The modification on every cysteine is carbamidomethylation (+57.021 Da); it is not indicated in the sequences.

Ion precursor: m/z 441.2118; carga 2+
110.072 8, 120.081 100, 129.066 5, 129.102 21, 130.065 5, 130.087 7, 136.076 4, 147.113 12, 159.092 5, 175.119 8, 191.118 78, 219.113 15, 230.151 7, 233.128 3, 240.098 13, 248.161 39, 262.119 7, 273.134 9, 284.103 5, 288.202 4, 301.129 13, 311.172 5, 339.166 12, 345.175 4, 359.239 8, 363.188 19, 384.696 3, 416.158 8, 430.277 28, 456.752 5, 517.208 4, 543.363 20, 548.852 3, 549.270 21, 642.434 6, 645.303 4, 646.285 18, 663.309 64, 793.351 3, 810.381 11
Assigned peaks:
147.113	y1 +K
248.161	y2 +T
363.188	y3 +D
549.270	y4 +W
663.309	y5 +N
810.381	y6 +F
219.113	b2 +AF
129.102	y1-H2O
130.087	y1-NH3
230.151	y2-H2O
345.175	y3-H2O
645.303	y5-H2O
646.285	y5-NH3
793.351	y6-NH3
191.118	a2
262.119	internal-FN
273.134	internal-NW-CO
301.129	internal-NW
416.158	internal-NWD
517.208	internal-NWDT
120.081	Imm-F
159.092	Imm-W
Potential peptides:
  AFNWDTK (0.99)
Theoretical neutral mass: 880.4079 Da; Precursor mass error: +1.3 ppm; Species: Homo sapiens; Order taken from the database: none

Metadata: Sampled organism(s): Homo sapiens. Fragmentation: HCD.